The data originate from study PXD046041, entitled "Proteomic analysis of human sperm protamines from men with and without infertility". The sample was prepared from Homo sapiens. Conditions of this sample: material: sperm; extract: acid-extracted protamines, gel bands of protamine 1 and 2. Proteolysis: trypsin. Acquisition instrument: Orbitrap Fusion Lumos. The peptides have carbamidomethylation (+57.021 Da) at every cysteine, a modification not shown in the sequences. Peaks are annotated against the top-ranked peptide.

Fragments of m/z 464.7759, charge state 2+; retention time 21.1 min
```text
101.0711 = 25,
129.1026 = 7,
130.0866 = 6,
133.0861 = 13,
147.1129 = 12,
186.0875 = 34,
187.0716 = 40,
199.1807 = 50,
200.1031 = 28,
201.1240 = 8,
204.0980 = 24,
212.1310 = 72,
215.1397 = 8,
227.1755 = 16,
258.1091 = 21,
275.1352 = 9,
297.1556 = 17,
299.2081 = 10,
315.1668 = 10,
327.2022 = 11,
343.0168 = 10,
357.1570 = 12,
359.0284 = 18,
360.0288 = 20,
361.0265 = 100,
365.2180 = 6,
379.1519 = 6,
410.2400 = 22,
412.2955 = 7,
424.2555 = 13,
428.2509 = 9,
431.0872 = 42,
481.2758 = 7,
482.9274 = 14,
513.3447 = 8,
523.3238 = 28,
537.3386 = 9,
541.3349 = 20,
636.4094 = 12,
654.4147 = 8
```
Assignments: y2 at 204.0980, y3 at 275.1352, b2 at 227.1755, b6 at 541.3349, b7 at 654.4147, y2-H2O at 186.0875, y2-NH3 at 187.0716, y3-NH3 at 258.1091, b6-H2O at 523.3238, b7-H2O at 636.4094, a2 at 199.1807, int. GGVT at 315.1668, int. LGGV at 327.2022, imm(Q) at 101.0711
Putative IDs: {"LLGGVTIAQG": "85%"}
Theoretical neutral mass: 927.5389 Da
Mass error: -1.8 ppm
Intensity explained: 39%
Bond coverage: 4 of 9
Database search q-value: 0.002
Precursor neutral mass: 927.537 Da